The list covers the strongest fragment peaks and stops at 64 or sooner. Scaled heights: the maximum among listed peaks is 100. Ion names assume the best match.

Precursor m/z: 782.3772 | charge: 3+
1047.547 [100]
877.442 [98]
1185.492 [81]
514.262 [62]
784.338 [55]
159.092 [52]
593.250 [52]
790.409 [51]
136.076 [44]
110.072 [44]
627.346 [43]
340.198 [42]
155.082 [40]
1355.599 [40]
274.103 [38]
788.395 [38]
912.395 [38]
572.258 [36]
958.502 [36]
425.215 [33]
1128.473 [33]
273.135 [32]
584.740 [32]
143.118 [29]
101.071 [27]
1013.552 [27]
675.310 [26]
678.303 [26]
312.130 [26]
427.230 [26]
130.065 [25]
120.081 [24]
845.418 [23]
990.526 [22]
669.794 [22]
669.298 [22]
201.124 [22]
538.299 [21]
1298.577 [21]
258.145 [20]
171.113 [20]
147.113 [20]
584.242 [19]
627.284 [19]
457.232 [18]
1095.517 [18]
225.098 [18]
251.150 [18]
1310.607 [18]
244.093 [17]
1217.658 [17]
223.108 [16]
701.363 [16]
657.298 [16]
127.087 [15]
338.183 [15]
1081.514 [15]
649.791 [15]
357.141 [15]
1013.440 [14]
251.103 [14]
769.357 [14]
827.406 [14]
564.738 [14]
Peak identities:
101.071,immonium Q
110.072,immonium H
136.076,immonium Y
143.118,int. GL-CO
159.092,immonium W
171.113,int. GL
201.124,int. LS
223.108,int. SY-CO
225.098,int. SH
244.093,int. DQ
251.103,int. SY
251.150,int. HI
258.145,int. GLS
273.135,a2
274.103,int. TDG
312.130,int. SSH
338.183,int. SHI
340.198,y3
425.215,int. LSSH
427.230,y4
457.232,b3
514.262,y5
564.738,b9^2
572.258,b4
584.242,b10-H2O^2
584.740,b10-NH3^2
593.250,b10^2
627.346,y6
649.791,b11^2
669.794,b12-NH3^2
678.303,b12^2
769.357,b14-H2O^2
784.338,b6
790.409,y7
877.442,y8
912.395,b7
990.526,y9
1013.440,b8
1047.547,y10
1128.473,b9
1185.492,b10
1217.658,y12
1298.577,b11
1355.599,b12
Match: NWRDPDQTDGLGLSYLSSHIA
Match probability: 99%
Next best: none in contention
Modified residues: none
Formula: C102H153N29O35
Calculated monoisotopic mass: 2344.1084 Da
Explained intensity: 77%
Bond coverage: 15 of 20
Protein match: Gelsolin (GSN, P06396)
Residues the ladder does not order: N1-R3, P5-D6, H19-A21

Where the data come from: The sample was sourced from Homo sapiens. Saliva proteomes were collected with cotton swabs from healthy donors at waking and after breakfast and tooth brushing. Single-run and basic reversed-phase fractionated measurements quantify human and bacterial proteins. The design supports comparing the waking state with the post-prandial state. The data were collected using HCD fragmentation.